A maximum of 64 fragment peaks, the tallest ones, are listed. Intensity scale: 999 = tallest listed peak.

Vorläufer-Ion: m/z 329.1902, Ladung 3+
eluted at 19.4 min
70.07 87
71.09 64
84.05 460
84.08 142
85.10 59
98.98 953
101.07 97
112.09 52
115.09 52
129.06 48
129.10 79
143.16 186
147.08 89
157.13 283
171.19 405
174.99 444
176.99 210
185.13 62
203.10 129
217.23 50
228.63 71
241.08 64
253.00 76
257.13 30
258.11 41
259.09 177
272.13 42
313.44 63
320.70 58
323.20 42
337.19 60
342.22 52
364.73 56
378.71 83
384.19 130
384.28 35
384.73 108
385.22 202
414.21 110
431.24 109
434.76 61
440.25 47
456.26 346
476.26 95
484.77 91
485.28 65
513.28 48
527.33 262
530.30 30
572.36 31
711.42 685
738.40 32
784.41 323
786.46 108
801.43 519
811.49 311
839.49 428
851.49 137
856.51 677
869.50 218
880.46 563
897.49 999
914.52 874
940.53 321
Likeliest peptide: ALRDVRQQ
Confidence: 0.99
PTMs: none
Calculated monoisotopic mass: 984.5465 Da
Mass error: +2.3 ppm
Explained intensity: 48%
Bonds covered: 6 of 7
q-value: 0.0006
Protein match: Vimentin (VIM, P08670)
Protein positions: 268-275
Neutral mass: 984.549 Da
Order not fixed by the main ion series: R3-D4
Peak annotations: 147.08 = y1 +Q, 431.24 = y3 +RQ, 530.30 = y4 +V, 801.43 = y6 +RD, 914.52 = y7 +L, 185.13 = b2 +AL, 456.26 = b4 +RD, 228.63 = b4(2+), 711.42 = b6 +VR, 839.49 = b7 +Q, 257.13 = y2-18, 258.11 = y2-17, 414.21 = y3-17, 513.28 = y4-17, 784.41 = y6-17, 897.49 = y7-17, 157.13 = a2, 811.49 = a7, 385.22 = int LRD, 84.05 = imm(Q-17), 101.07 = imm(Q), 112.09 = imm(R-17)

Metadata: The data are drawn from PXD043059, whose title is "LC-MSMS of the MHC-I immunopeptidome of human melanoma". Sample species: Homo sapiens. The sample: extract: MHC class I immunoprecipitated peptides. Which protease was used? None; the peptides were measured undigested. Recorded on orbitrap.